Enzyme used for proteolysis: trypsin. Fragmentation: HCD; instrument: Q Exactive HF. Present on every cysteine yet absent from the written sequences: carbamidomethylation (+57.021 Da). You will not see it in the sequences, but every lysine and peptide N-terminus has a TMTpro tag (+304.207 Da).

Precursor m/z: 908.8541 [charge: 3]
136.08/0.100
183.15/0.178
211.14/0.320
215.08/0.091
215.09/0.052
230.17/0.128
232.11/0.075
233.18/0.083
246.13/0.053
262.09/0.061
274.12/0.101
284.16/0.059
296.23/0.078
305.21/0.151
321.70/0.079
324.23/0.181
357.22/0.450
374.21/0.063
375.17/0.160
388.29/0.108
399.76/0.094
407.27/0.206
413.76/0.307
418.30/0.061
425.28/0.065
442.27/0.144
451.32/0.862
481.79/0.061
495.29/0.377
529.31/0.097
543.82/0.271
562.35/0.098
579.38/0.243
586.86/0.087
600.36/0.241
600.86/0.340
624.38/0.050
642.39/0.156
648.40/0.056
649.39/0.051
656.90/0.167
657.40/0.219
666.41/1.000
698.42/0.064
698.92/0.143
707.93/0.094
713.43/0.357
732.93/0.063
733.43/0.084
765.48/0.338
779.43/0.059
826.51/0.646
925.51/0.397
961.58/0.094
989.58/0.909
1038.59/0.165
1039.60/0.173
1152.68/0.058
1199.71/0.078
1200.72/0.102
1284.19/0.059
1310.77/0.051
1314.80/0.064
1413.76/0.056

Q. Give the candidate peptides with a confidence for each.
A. HSLALYPLITCLLCVSQK
P(correct): 99%

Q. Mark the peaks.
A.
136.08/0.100 Y immonium
183.15/0.178 PL-28 internal
211.14/0.320 PL internal
215.08/0.091 n/a
215.09/0.052 n/a
230.17/0.128 n/a
232.11/0.075 n/a
233.18/0.083 n/a
246.13/0.053 CL-28 internal
262.09/0.061 TC internal
274.12/0.101 CL internal
284.16/0.059 n/a
296.23/0.078 n/a
305.21/0.151 whole tag
321.70/0.079 b3^2
324.23/0.181 PLI internal
357.22/0.450 b4^2
374.21/0.063 LYP internal
375.17/0.160 ITC internal
388.29/0.108 n/a
399.76/0.094 n/a
407.27/0.206 n/a
413.76/0.307 b5^2
418.30/0.061 n/a
425.28/0.065 PLIT internal
442.27/0.144 b1
451.32/0.862 y1
481.79/0.061 n/a
495.29/0.377 b6^2
529.31/0.097 b2
543.82/0.271 b7^2
562.35/0.098 y2-17
579.38/0.243 y2
586.86/0.087 n/a
600.36/0.241 b8^2
600.86/0.340 b8^2 isotope
624.38/0.050 b3-18
642.39/0.156 b3
648.40/0.056 y3-18
649.39/0.051 y3-17
656.90/0.167 b9^2
657.40/0.219 b9^2 isotope
666.41/1.000 y3
698.42/0.064 b10-18^2
698.92/0.143 n/a
707.93/0.094 n/a
713.43/0.357 b4
732.93/0.063 n/a
733.43/0.084 n/a
765.48/0.338 y4
779.43/0.059 n/a
826.51/0.646 b5
925.51/0.397 y5
961.58/0.094 a6
989.58/0.909 b6
1038.59/0.165 y6
1039.60/0.173 y6 isotope
1152.68/0.058 n/a
1199.71/0.078 b8
1200.72/0.102 b8 isotope
1284.19/0.059 n/a
1310.77/0.051 n/a
1314.80/0.064 n/a
1413.76/0.056 n/a

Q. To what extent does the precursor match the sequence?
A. Taking 908.8527 as the calculated m/z, the error equals +1.5 ppm.